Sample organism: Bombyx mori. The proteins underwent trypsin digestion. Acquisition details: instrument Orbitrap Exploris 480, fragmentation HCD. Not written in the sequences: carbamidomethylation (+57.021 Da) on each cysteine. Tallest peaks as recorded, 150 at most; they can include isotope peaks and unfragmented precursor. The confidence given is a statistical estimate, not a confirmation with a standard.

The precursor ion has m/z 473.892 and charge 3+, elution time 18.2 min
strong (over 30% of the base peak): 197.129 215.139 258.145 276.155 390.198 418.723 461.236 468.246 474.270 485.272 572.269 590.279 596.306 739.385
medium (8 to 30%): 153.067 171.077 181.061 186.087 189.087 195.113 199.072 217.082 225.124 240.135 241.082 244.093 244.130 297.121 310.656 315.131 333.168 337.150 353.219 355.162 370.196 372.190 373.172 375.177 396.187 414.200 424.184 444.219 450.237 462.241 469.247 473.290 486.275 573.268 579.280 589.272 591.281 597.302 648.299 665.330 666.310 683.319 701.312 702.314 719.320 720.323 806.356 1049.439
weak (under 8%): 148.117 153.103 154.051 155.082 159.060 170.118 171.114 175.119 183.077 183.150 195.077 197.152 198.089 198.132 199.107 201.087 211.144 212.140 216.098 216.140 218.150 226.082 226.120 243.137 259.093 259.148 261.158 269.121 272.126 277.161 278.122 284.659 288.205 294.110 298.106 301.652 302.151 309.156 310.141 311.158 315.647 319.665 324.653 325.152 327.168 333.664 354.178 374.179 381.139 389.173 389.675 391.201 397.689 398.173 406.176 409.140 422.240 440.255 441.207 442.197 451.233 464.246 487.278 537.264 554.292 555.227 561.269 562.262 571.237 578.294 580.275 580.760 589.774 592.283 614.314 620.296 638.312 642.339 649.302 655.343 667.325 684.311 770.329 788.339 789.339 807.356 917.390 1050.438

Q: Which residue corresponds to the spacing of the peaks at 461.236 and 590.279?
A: gap=129.043; residue=glutamate (E); residue mass=129.043

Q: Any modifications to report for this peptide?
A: No, there is none to report.

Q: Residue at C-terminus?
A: K = lysine.

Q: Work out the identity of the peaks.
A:
590.279,y5
461.236,y4
468.246,b4-18
485.272,internal IKDQ
390.198,y3
258.145,y2-18
215.139,a2
276.155,y2
572.269,y5-18
596.306,b5-18
719.320,y6
591.281,y5 isotope
701.312,y6-18
244.093,internal DQ
199.072,internal SE-18
373.172,y3-17
462.241,y4 isotope
806.356,y7
469.247,b4-18 isotope
297.121,internal EAN-18
186.087,internal AN
315.131,internal EAN
720.323,y6 isotope
589.272,y10^2+
573.268,y5-18 isotope
486.275,internal IKDQ isotope
217.082,internal SE
241.082,internal EE-18
244.130,internal KD
702.314,y6-18 isotope
189.087,internal SE-28
372.190,y3-18
225.124,b2-18
353.219,b3-18
1049.439,y9
391.201,y3 isotope
216.098,internal QS
183.077,internal EA-18
788.339,y7-18
589.774,y10^2+ isotope
277.161,y2 isotope
807.356,y7 isotope
1050.438,y9 isotope
243.137,b2
374.179,y3-17 isotope
259.148,y2-18 isotope
216.140,a2 isotope
592.283,y5 2nd isotope
259.093,internal EE
201.087,internal EA
789.339,y7-18 isotope
198.089,internal QS-18
487.278,internal IKDQ 2nd isotope
614.314,b5
580.760,y10-17^2+
917.390,y8-17

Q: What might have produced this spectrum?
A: EIKDQSEEANEK
Posterior probability: 99%

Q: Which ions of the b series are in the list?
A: b2 and b5.

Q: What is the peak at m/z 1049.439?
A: The ion y9 gives the peak at m/z 1049.439; it corresponds to the last 9 residues (DQSEEANEK), charge 1+.

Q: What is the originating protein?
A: Heat shock protein hsp20.4 (Hsp20.4, Q9GSB6), residues 168 to 179; the same sequence is also encoded elsewhere (other genes: 1).

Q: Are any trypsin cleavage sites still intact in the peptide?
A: The missed-cleavage count is 1, with no cut after K3.